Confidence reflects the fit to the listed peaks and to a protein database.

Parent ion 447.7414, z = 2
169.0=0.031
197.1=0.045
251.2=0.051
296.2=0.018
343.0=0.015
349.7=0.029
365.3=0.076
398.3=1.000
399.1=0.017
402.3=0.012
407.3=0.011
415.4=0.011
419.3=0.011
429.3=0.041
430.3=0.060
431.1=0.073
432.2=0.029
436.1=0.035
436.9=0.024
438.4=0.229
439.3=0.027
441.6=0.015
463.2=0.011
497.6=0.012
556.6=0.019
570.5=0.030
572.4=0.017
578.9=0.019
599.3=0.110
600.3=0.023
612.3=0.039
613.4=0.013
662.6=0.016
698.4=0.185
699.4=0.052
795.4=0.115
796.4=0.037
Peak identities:
365.3  y(3)
599.3  y(5)
698.4  y(6)
349.7  y(6)++
795.4  y(7)
398.3  y(7)++
197.1  b(2)
169.0  a(2)
438.4  precursor-H2O++
600.3  y(5) iso1
699.4  y(6) iso1
796.4  y(7) iso1
Plausible peptides:
1) VPVFSMSK: almost certain
Modifications: none
Molecular formula: C41H67N9O11S
Theoretical neutral mass: 893.4681 Da
Matched intensity: 76%
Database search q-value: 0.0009
Neutral mass: 893.468 Da
Order not fixed by the main ion series: F4-S5, M6-K8

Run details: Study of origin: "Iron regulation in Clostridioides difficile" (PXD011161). The sample derives from Clostridioides difficile 050-P50-2011. Conditions of this sample: material: cells (cytoplasmic proteome); genotype: wild type; treatment: low iron; dose: 0.2 µM iron; time: exponential growth phase; medium: Clostridium difficile minimal medium (CDMM). The digestion used trypsin. For these measurements the instrument was LTQ Orbitrap Elite and fragmentation was done by CID. Fragments were measured at unit resolution, so match them within 0.5 m/z.